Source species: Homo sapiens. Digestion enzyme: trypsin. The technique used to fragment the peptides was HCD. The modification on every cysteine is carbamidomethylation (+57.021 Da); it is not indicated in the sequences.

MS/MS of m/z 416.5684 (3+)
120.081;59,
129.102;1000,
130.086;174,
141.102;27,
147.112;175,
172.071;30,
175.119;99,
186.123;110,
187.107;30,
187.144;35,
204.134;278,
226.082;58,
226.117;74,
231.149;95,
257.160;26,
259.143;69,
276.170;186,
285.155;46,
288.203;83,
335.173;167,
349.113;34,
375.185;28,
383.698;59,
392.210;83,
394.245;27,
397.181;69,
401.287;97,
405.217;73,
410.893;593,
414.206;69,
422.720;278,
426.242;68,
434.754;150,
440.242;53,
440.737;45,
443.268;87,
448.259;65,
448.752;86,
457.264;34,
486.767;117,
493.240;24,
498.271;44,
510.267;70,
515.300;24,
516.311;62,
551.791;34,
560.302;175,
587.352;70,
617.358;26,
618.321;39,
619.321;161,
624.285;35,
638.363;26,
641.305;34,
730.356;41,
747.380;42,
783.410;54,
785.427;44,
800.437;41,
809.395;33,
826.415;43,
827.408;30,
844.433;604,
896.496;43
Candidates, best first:
* KFKPQGNIMGK	99%
Monoisotopic mass: 1246.6856 Da
Mass error: -1.8 ppm
Bond coverage: 9 of 10
Taxon: Homo sapiens
Neutral mass: 1246.683 Da
Peak assignments:
120.081 immonium F
129.102 y1-H2O
130.086 y1-NH3
147.112 y1
172.071 int(GN)
186.123 y2-H2O
187.107 y2-NH3
204.134 y2
226.117 int(PQ)
259.143 b2-NH3
276.170 b2
285.155 int(GNI)
335.173 y3
392.210 b7-NH3^2
397.181 int(PQGN)
410.893 precursor-NH3^3
414.206 y8-NH3^2
422.720 y8^2
448.259 y4
448.752 b8-NH3^2
457.264 b8^2
486.767 y9^2
510.267 int(PQGNI)
551.791 y10-NH3^2
560.302 y10^2
619.321 y6
641.305 int(PQGNIM)
730.356 y7-NH3
747.380 y7
783.410 b7-NH3
800.437 b7
827.408 y8-NH3
844.433 y8
896.496 b8-NH3